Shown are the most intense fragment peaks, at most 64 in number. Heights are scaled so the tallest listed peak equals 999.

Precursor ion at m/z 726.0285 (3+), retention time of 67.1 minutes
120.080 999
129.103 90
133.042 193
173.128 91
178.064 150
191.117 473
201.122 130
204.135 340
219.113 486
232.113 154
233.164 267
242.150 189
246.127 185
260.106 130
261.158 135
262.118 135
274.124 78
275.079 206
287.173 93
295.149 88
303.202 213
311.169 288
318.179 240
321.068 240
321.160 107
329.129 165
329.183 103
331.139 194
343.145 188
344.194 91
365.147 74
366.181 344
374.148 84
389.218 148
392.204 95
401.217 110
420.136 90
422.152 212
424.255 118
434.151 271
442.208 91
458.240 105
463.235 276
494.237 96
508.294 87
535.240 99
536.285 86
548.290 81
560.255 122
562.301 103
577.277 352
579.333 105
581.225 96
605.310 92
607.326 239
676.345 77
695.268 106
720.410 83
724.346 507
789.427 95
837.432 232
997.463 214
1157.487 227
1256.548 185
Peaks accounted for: immonium F = 120.080; y6 = 724.346; b2 = 219.113; a2 = 191.117; y5 = 577.277; b3 = 366.181; y2 = 204.135; y4 = 463.235; internal C[+57.0215]C[+57.0215]L = 434.151; internal FL-CO = 233.164; internal FLG = 318.179; internal C[+57.0215]C[+57.0215] = 321.068; b6 = 607.326; y7 = 837.432; y9 = 1157.487; y8 = 997.463; y3 = 303.202; internal FNC[+57.0215] = 422.152; immonium C(cam) = 133.042; internal LGA = 242.150; internal C[+57.0215]L-CO = 246.127; y10 = 1256.548; internal VC[+57.0215]-CO = 232.113; internal FLGA = 389.218; internal FL = 261.158; internal FN = 262.118; internal IS = 201.122; internal VC[+57.0215] = 260.106; y5-NH3 = 560.255; a6 = 579.333; internal GAIS = 329.183; internal C[+57.0215]C[+57.0215]LF = 581.225; b8-H2O = 789.427; internal IS-CO = 173.128; internal VC[+57.0215]C[+57.0215] = 420.136; y1-H2O = 129.103; a5 = 508.294; b5 = 536.285; internal NC[+57.0215]V = 374.148; b7 = 720.410; internal C[+57.0215]L = 274.124
Peptide candidates:
1) AFFLGAISIVC[+57.0215]C[+57.0215]LFNC[+57.0215]VGK, probability 99%
Calculated mass: 2175.0679 Da; Error: -1.9 ppm; Cleavages seen: 14 of 18; From protein: Uncharacterized protein (LOC108178086, A0A5F9C635); Organism: Oryctolagus cuniculus; Measured neutral mass: 2175.064 Da

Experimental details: The sample originates from Oryctolagus cuniculus cuniculus. Experimental condition: strain: paternal line R; material: spermatozoa. The digesting enzyme was trypsin. Spectra from TripleTOF 5600.